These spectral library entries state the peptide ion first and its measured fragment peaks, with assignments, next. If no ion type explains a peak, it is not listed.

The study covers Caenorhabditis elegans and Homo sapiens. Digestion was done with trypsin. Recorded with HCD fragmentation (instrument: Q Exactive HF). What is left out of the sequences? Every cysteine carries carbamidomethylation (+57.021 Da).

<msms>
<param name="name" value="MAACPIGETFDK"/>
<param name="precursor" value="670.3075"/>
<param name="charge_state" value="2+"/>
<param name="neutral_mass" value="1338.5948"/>
<Mz>102.055 104.053 115.087 120.081 129.103 130.086 133.043 143.082 147.113 175.090 183.149 203.085 204.080 211.144 232.075 262.140 274.122 303.111 371.173 397.209 409.211 453.732 498.257 510.257 524.745 533.747 696.321 809.406 888.447 906.458 1066.490 1137.532 1208.563</Mz>
<height>94 303 214 113 182 124 478 298 251 553 193 906 138 94 210 126 609 107 111 99 108 170 74 241 76 81 436 117 73 999 120 138 73</height>
<assignment>"imm. E" "imm. M" "int AA-CO" "imm. F" "y1-H2O+" "y1-NH3+" "imm. C(cam)" "int AA" "y1+" "a2+" "int PI-CO" "b2+" "int AC-CO" "int PI" "int AC" "y2+" "b3+" "int AAC" "int CPI" "int PIGE" "y3+" "y8++" "int PIGET" "y4+" "y9-H2O++" "y9++" "y6+" "y7+" "y8-H2O+" "y8+" "y9+" "y10+" "y11+"</assignment>
</msms>
Confidence: firm, 99%

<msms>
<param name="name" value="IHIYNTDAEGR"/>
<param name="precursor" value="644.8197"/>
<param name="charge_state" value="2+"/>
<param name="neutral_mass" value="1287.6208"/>
<Mz>102.055 110.072 136.076 158.093 175.119 223.156 232.141 251.150 364.234 432.221 588.276 762.343 925.403 1038.487</Mz>
<height>166 550 187 189 575 354 144 999 212 187 157 144 538 535</height>
<assignment>"imm. E" "imm. H" "imm. Y" "y1-NH3+" "y1+" "a2+" "y2+" "b2+" "b3+" "y4+" "y10++" "y7+" "y8+" "y9+"</assignment>
</msms>
Confidence: firm, 99%